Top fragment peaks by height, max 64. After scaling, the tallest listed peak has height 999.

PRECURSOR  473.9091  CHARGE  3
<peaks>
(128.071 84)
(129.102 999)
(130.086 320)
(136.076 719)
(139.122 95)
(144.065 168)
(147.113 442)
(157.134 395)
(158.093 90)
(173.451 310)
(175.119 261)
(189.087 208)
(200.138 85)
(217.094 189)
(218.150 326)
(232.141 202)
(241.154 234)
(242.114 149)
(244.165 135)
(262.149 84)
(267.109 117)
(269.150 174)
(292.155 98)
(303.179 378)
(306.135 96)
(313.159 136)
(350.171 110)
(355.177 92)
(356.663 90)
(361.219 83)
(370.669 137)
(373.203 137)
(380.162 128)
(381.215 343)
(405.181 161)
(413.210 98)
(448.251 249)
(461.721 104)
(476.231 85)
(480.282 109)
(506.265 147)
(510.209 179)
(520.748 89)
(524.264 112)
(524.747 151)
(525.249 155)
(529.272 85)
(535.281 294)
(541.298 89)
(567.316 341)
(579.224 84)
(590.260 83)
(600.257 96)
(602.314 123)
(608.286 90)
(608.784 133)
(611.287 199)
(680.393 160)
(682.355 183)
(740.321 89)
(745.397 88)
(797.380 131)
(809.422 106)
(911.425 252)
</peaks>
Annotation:
| m/z | ion |
|---|---|
| 129.102 | y1-H2O+ |
| 130.086 | y1-NH3+ |
| 136.076 | imm. Y |
| 147.113 | y1+ |
| 189.087 | a2+ |
| 200.138 | y2-H2O+ |
| 218.150 | y2+ |
| 350.171 | internal SVY |
| 370.669 | b6++ |
| 381.215 | y3+ |
| 461.721 | b8-H2O++ |
| 480.282 | y4+ |
| 529.272 | y9-H2O++ |
| 567.316 | y5+ |
| 602.314 | y10++ |
| 611.287 | b5+ |
| 680.393 | y6+ |
| 740.321 | b6+ |
Top candidate: DTKEHELSVYAK
Conf.: firm, 99%
Alternative assignments: nothing close
Molecular formula: C62H98N16O22 | Monoisotopic mass: 1418.7042 Da | Explained intensity: 41% | Protein match: Organic solvent tolerance protein OstA (HMPREF0397_0253, D5RAL8) | Taxon: Fusobacterium nucleatum | Stretches of unproven order: D1-T2, K3-H5

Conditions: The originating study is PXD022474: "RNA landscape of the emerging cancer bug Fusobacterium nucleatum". Sample source (organism): Fusobacterium nucleatum subsp. nucleatum ATCC 23726. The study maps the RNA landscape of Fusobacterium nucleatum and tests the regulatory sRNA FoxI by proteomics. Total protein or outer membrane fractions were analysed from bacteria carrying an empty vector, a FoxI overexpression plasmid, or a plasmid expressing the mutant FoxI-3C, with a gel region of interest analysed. The sample: strain: ATCC 23726. Digestion enzyme: trypsin. Fragmentation was carried out by HCD, with Orbitrap Fusion as the instrument.